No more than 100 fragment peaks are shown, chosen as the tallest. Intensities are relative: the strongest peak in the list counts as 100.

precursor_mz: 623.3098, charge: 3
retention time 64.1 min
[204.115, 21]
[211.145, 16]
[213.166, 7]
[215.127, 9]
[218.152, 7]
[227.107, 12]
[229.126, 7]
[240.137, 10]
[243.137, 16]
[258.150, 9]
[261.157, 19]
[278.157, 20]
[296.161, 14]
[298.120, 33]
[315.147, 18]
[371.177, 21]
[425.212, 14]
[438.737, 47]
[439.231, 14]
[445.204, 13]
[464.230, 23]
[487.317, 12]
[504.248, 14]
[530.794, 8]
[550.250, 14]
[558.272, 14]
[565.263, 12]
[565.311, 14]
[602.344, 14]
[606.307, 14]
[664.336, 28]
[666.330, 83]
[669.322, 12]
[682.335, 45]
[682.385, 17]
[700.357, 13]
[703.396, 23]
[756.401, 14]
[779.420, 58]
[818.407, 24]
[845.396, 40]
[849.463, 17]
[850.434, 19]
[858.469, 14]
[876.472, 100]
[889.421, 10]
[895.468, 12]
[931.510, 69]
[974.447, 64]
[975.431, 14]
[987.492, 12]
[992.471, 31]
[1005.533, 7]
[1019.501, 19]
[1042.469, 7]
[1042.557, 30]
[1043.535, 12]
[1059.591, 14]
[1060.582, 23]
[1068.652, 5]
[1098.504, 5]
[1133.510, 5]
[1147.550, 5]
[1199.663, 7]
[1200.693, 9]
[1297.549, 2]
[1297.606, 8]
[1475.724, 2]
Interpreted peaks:
ion	m/z
int PL	211.145
int LE	243.137
y2	278.157
b3-H2O	296.161
b4-H2O	425.212
y7 2+	438.737
y3	464.230
y5	666.330
b6-H2O	682.335
b6	700.357
y6	779.420
b7-H2O	845.396
y7-H2O	858.469
y7	876.472
b8-H2O	974.447
b8-NH3	975.431
y8-H2O	987.492
b8	992.471
y8	1005.533
y10	1297.606
Possible identities:
1) EALEKEYEPLTTWMK [99%]
Elemental formula: C85H130N18O27S; Error: +0.1 ppm; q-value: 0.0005; Stretches of unproven order: E1-K5, M14-K15

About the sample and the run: Sample origin: Oncorhynchus mykiss. Recorded for this sample: material: posterior intestinal mucosa; treatment: Yersinia ruckeri biotype 1 (CSF007-82) bath exposure; time: 3 days post exposure; extract: FASP tryptic digest. Enzyme: trypsin. The peptides were measured on TripleTOF 5600.